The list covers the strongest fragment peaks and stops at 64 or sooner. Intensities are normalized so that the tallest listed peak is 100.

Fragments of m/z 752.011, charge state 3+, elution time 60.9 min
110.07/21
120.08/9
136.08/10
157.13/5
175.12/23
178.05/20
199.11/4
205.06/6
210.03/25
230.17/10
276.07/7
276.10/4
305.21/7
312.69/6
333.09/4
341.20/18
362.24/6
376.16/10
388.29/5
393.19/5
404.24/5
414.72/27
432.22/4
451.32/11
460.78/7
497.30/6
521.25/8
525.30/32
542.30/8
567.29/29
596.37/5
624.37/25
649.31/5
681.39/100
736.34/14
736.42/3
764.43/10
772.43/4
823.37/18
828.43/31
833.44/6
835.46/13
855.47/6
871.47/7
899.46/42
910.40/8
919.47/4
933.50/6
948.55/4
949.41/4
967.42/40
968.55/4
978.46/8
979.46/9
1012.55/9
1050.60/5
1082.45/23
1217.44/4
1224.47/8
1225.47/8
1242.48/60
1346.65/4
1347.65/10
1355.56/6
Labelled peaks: 175.12 -> y1 +R; 393.19 -> y2 +W(diox); 521.25 -> y3 +Q; 649.31 -> y4 +Q; 736.34 -> y5 +S; 823.37 -> y6 +S; 910.40 -> y7 +S; 967.42 -> y8 +G; 1082.45 -> y9 +D; 1242.48 -> y10 +C(cam); 1355.56 -> y11 +I; 362.24 -> b1 +(tmtpro)-G; 525.30 -> b2 +Y; 624.37 -> b3 +V; 681.39 -> b4 +G; 828.43 -> b5 +M(ox); 899.46 -> b6 +A; 1012.55 -> b7 +I; 376.16 -> y2-NH3; 949.41 -> y8-H2O; 1224.47 -> y10-H2O; 1225.47 -> y10-NH3; 764.43 -> b5-CH4SO; 835.46 -> b6-CH4SO; 948.55 -> b7-CH4SO; 497.30 -> a2; 596.37 -> a3; 871.47 -> a6; 205.06 -> int(GM(ox)); 276.07 -> int(C(cam)D); 276.10 -> int(GM(ox)A); 333.09 -> int(C(cam)DG); 136.08 -> imm. Y; 305.21 -> intact tag
Possible peptides:
1. (tmtpro)-GYVGM(ox)AIC(cam)DGSSSQQW(diox)R (90%)
Mods: a TMTpro tag on the N-terminus, oxidation on M5, carbamidomethylation on C8 and dioxidation on W16
Formula: C87[13C]7H145N25[15N]2O33S2
Backbone bonds with an ion: 16 of 16
Protein: Polypeptide N-acetylgalactosaminyltransferase 11 (Galnt11, Q921L8)
Location: 589-605
Precursor neutral mass: 2253.011 Da
Order taken from the database: none

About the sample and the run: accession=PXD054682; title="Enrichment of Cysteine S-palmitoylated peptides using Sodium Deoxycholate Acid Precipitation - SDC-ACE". Organisms in this study: Acyrthosiphon pisum and Mus musculus. The sample: material: tissue membrane protein fraction (pooled TMT mix of six tissues); tmt channels: kidney, heart, brain, liver, brown adipose tissue, white adipose tissue (2 replicates each), tissue mixture; extract: SDC-ACE enriched de-palmitoylated peptides; method: TMTpro labelling, high pH RP fractionation, Orbitrap Exploris 480, HCD; fraction: high pH fraction 05. The digesting enzyme was trypsin. The experiment used HCD for fragmentation.